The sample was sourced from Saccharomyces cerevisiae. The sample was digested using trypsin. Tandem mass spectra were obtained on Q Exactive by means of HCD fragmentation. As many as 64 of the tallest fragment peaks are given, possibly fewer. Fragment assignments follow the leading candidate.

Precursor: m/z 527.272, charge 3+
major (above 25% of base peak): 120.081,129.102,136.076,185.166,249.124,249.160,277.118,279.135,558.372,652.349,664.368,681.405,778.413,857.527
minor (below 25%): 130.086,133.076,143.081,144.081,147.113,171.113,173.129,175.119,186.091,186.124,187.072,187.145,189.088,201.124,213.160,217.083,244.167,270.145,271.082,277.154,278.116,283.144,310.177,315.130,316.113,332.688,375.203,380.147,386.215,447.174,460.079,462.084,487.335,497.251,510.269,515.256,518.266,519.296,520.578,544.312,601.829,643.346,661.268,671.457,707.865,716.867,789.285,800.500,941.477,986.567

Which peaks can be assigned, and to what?
147.113 is y1 +K, 487.335 is y4 +AIR, 244.167 is y4++, 558.372 is y5 +A, 671.457 is y6 +I, 800.500 is y7 +E, 857.527 is y8 +G, 986.567 is y9 +E, 544.312 is y10++ +T, 601.829 is y11++ +D, 652.349 is y12++ +T, 716.867 is y13++ +E, 277.118 is b2 +FE, 129.102 is y1-H2O, 130.086 is y1-NH3, 643.346 is y12-H2O++, 707.865 is y13-H2O++, 249.124 is a2, 143.081 is AA internal, 187.072 is EG internal, 189.088 is TD-CO internal, 217.083 is TD internal, 316.113 is EGE internal, 447.174 is ETDT internal, 120.081 is imm. F

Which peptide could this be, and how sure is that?
FETDTEGEIAAIRK
Est. probability: 0.99
Alternative assignments: none in contention

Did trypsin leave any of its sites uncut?
1 (after R13).

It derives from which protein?
C-1-tetrahydrofolate synthase, cytoplasmic (ADE3, P07245), residues 771 to 784.

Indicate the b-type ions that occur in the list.
b2.

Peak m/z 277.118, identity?
Assignment for m/z 277.118: b2, i.e. the first 2 residues (FE), charge 1+.